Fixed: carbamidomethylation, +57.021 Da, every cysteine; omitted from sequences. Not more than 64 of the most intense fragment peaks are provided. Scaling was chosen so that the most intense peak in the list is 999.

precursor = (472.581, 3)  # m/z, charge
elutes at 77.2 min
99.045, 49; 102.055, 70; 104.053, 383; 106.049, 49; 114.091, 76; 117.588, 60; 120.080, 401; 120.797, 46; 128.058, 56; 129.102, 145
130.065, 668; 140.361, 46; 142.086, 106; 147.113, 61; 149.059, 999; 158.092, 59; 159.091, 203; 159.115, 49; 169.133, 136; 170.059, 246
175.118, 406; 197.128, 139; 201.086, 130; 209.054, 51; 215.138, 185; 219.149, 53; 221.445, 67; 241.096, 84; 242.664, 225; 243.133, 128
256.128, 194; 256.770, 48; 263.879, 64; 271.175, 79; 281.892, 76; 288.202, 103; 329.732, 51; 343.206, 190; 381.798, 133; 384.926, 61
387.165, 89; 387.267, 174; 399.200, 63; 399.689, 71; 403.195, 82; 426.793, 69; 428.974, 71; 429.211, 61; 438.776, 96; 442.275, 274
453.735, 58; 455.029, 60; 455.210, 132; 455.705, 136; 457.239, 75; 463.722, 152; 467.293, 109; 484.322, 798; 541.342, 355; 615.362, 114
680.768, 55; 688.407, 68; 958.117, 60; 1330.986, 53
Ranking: {"IEWAEATMPVLR": "99%"}
Mods: none
Molecular formula: C64H102N16O18S
Share of listed intensity explained: 33%
Residues whose order the peaks leave open: I1-E2, A4-T7
Fragment annotation: {"102.06": "imm E", "104.05": "imm M", "158.09": "y1-NH3", "159.09": "imm W", "175.12": "y1", "215.14": "a2", "242.66": "y4^2", "243.13": "b2", "271.18": "y2-NH3", "288.20": "y2", "387.17": "int EWA", "387.27": "y3", "429.21": "b3", "467.29": "y4-NH3", "484.32": "y4", "615.36": "y5"}

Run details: The origin of the sample is Nitrospira moscoviensis. Recorded for this sample: run type: fraction series; strain: M-1; genome: NZ_CP011801.1; material: cells; medium: NOB mineral salts medium with nitrite; setting: membrane bioreactor, steady state; extract: soluble protein fraction, high pH reversed-phase fractionated; fraction: high pH fraction 6. enzyme=trypsin. Data acquired on Q Exactive.